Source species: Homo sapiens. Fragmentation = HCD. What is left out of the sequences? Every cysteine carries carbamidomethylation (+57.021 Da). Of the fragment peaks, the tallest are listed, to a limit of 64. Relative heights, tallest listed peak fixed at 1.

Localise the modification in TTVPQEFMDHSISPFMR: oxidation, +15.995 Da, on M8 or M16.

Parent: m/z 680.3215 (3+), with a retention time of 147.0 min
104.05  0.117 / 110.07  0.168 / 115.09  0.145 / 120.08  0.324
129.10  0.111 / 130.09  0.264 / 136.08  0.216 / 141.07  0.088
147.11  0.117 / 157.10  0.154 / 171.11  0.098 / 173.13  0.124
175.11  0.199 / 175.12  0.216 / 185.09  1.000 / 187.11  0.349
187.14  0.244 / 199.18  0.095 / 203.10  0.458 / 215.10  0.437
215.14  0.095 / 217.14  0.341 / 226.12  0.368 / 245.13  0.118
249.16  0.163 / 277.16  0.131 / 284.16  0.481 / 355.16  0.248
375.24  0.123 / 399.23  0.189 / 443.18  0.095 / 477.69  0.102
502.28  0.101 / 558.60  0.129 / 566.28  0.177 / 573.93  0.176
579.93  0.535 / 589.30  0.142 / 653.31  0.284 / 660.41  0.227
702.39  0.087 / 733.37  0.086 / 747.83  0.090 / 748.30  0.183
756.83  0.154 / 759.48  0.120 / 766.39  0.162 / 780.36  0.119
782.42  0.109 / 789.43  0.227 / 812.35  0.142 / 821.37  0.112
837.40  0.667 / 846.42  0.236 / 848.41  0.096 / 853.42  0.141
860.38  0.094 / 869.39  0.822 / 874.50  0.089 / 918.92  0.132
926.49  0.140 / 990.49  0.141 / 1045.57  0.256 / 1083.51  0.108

The fragment evidence, y4 at 566.28, y5 at 653.31 and y6 at 766.39, agrees with M16 but not with M8. The site is M16: TTVPQEFMDHSISPFM(ox)R.

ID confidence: confident
Peak labels:
y1	175.12
y4	566.28
y5	653.31
y6	766.39
y7	853.42
y8	990.49
y12^2	756.83
y14^2	869.39
y14^3	579.93
y15^2	918.92
b2	203.10
b4	399.23
y4-CH4SO	502.28
y6-CH4SO	702.39
y7-CH4SO	789.43
y8-CH4SO	926.49
y12-H2O^2	747.83
y13-NH3^2	812.35
y14-CH4SO^2	837.40
y14-H2O^2	860.38
b2-H2O	185.09
b3-H2O	284.16
a2	175.11
internal PQ	226.12
internal PQE	355.16
internal PQEFMD	748.30
imm. M	104.05
imm. H	110.07
imm. F	120.08